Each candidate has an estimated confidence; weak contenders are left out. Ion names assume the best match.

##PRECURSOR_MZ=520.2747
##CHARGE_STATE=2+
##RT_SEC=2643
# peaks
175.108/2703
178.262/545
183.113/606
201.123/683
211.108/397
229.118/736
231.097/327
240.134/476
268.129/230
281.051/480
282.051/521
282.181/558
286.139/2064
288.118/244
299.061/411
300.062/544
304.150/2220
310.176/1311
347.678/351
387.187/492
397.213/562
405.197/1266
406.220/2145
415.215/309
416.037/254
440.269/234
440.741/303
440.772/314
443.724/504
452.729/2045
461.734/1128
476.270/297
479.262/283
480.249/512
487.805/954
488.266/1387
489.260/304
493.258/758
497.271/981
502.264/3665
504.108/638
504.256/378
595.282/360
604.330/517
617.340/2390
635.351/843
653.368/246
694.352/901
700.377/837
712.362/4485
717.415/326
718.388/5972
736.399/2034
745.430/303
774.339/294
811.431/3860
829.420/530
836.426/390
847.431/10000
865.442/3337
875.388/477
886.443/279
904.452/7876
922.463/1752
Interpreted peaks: 175.108 (y2 +GV), 304.150 (y3 +E), 405.197 (y4 +T), 712.362 (y7 +GHI), 811.431 (y8 +V), 406.220 (y8²⁺), 229.118 (b2 +EV), 635.351 (b6), 736.399 (b7 +T), 865.442 (b8 +E), 922.463 (b9 +G), 461.734 (b9²⁺), 286.139 (y3-H2O), 387.187 (y4-H2O), 694.352 (y7-H2O), 347.678 (y7-H2O²⁺), 397.213 (y8-H2O²⁺), 211.108 (b2-H2O), 310.176 (b3-H2O), 504.256 (b5-H2O), 617.340 (b6-H2O), 718.388 (b7-H2O), 847.431 (b8-H2O), 904.452 (b9-H2O), 452.729 (b9-H2O²⁺), 201.123 (a2), 231.097 (internal TE), 288.118 (internal TEG)
Leading candidate: EVVGHITEGV
Estimated probability: 99%
Alternatives: -
Formula: C45H74N12O16; Precursor error: +0.3 ppm; Intensity explained: 75%; Precursor neutral mass: 1038.535 Da; Order not shown by the fragments: E1-V2, G4-I6

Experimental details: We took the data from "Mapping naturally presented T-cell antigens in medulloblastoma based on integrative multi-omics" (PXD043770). Organism(s): Homo sapiens. Conditions of this sample: material: brain tumor tissue; clinical group: medulloblastoma; extract: HLA class I immunoprecipitation (W6/32). The spectra come from peptides that were not subjected to protease digestion. The measurements used Orbitrap Fusion Lumos as the mass spectrometer and CID for fragmentation.